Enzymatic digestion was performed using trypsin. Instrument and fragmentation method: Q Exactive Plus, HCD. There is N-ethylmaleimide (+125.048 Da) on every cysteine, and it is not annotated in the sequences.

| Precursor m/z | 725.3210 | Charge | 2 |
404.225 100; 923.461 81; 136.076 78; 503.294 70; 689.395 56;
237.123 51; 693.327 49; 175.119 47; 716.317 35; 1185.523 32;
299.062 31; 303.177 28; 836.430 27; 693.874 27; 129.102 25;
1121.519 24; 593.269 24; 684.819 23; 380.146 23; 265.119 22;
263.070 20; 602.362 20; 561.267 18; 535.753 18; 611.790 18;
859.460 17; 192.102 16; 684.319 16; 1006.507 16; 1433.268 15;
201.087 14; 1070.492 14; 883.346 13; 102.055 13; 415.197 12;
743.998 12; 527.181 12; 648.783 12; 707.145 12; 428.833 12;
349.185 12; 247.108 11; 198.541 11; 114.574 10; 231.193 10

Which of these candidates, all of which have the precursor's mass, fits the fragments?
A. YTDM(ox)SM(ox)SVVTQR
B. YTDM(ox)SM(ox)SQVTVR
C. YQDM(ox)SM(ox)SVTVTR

Answer: A

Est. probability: 99%
Matched peaks: 136.08 imm(Y) | 175.12 y1+ | 237.12 a2+ | 247.11 b2-H2O+ | 263.07 DM(ox) internal | 265.12 b2+ | 303.18 y2+ | 380.15 b3+ | 404.23 y3+ | 503.29 y4+ | 527.18 b4+ | 535.75 y9++ | 561.27 y10-CH4SO++ | 593.27 y10++ | 602.36 y5+ | 689.40 y6+ | 693.33 prec-CH4SO++ | 716.32 prec-H2O++ | 836.43 y7+ | 859.46 y8-CH4SO+ | 883.35 b8-CH4SO+ | 923.46 y8+ | 1070.49 y9+ | 1121.52 y10-CH4SO+ | 1185.52 y10+